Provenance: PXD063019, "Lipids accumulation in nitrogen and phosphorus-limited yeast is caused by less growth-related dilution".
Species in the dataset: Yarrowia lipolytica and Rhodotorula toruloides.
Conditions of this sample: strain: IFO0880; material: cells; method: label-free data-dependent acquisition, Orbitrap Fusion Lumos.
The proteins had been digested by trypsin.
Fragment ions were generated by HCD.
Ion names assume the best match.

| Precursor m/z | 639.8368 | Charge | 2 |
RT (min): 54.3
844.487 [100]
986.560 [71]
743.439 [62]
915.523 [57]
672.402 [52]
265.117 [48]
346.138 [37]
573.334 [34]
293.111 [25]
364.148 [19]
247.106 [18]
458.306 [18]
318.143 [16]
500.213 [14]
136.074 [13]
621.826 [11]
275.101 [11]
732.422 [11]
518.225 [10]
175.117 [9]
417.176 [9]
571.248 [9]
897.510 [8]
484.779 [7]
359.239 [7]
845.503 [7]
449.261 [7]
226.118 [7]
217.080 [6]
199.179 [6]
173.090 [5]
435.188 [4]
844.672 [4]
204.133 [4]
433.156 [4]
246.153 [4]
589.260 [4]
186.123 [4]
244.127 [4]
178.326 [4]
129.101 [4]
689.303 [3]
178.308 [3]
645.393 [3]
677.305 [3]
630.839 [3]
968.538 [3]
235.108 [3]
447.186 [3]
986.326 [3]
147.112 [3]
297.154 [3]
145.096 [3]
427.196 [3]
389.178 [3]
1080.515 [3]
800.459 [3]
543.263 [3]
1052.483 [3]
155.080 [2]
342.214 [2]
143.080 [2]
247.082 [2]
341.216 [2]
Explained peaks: 175.117 = y1, 246.153 = y2, 359.239 = y3, 458.306 = y4, 573.334 = y5, 672.402 = y6, 743.439 = y7, 844.487 = y8, 915.523 = y9, 986.560 = y10, 293.111 = b2, 364.148 = b3, 435.188 = b4, 342.214 = y3-NH3, 897.510 = y9-H2O, 449.261 = y9-H2O++, 484.779 = y10-H2O++, 275.101 = b2-H2O, 346.138 = b3-H2O, 417.176 = b4-H2O, 518.225 = b5-H2O, 589.260 = b6-H2O, 265.117 = a2, 143.080 = internal AA, 145.096 = internal AT-CO, 155.080 = internal AT-H2O, 173.090 = internal AT, 226.118 = internal AAT-H2O, 235.108 = internal YA, 244.127 = internal AAT, 136.074 = imm(Y)
Match: EYAATAVDVIAR (secure)
Elemental formula: C56H91N15O19
Error: -2.0 ppm
Intensity explained: 79%
Residues whose order the peaks leave open: E1-Y2